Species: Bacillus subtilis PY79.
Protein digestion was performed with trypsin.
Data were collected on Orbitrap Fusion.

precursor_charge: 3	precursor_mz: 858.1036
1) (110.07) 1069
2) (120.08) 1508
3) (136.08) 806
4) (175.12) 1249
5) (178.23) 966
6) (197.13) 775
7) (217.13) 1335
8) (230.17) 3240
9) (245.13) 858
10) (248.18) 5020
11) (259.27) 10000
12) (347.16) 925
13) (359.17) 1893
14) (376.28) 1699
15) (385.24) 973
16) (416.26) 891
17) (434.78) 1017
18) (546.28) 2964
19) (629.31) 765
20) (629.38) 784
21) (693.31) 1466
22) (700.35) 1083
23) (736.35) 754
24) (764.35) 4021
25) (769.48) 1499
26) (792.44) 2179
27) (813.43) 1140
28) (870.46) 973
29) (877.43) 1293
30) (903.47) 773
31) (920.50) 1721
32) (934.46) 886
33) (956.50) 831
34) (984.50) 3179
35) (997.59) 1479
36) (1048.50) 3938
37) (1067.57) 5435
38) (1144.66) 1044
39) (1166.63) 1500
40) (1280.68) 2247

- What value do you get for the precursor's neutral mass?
  2571.289 Da, the result of (m/z minus 1.00728) times 3.

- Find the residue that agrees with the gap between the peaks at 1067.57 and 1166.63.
  Observed difference: 99.06. Matching residue: valine (V). Residue mass: 99.07.

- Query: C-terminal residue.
  R, arginine.

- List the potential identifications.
  [TMT6plex]-SNDM[Oxidation]ALGNPFNVFQYNVLQR
ID confidence: 0.90

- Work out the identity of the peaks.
  120.08: F immonium
136.08: Y immonium
175.12: y1
217.13: internal-PF-CO
230.17: tag ion
245.13: internal-PF
359.17: internal-NPF
416.26: y3
546.28: b3
629.31: b4-CH4SO
629.38: y5
693.31: b4
700.35: b5-CH4SO
736.35: a5
764.35: b5
792.44: y6
813.43: b6-CH4SO
870.46: b7-CH4SO
877.43: b6
903.47: y7-NH3
920.50: y7
934.46: b7
984.50: b8-CH4SO
1048.50: b8
1067.57: y8
1166.63: y9
1280.68: y10